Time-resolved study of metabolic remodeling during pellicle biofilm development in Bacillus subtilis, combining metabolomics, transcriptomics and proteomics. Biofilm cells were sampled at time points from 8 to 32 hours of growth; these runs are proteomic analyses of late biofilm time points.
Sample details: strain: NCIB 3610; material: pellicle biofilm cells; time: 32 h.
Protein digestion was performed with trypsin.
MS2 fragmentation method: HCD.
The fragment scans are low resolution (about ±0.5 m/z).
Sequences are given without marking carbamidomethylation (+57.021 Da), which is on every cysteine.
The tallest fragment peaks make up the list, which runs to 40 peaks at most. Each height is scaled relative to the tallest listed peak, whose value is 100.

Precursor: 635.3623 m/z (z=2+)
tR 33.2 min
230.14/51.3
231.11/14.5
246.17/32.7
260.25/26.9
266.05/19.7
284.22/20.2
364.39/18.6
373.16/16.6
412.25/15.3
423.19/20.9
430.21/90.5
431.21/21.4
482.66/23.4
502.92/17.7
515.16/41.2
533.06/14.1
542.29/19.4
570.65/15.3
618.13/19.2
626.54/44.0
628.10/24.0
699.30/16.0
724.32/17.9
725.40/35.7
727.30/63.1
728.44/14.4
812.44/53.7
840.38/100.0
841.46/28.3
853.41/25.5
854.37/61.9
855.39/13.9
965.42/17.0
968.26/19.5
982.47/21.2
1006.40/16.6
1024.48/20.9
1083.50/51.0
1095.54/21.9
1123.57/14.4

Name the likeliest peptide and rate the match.
ERGGDIVLPSVK
Confidence: 0.99

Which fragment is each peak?
- 246.17: y2
- 430.21: y4
- 515.16: b5
- 727.30: b7
- 840.38: b8
- 1024.48: b10
- 1123.57: b11
- 412.25: y4-H2O
- 853.41: y8-NH3
- 1006.40: b10-H2O
- 699.30: a7
- 1095.54: a11
- 626.54: precursor-H2O++
- 431.21: y4 13C
- 728.44: b7 13C
- 841.46: b8 13C

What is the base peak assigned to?
m/z: 840.38 | Ion: b8 | Description: the first 8 residues (ERGGDIVL), charge 1+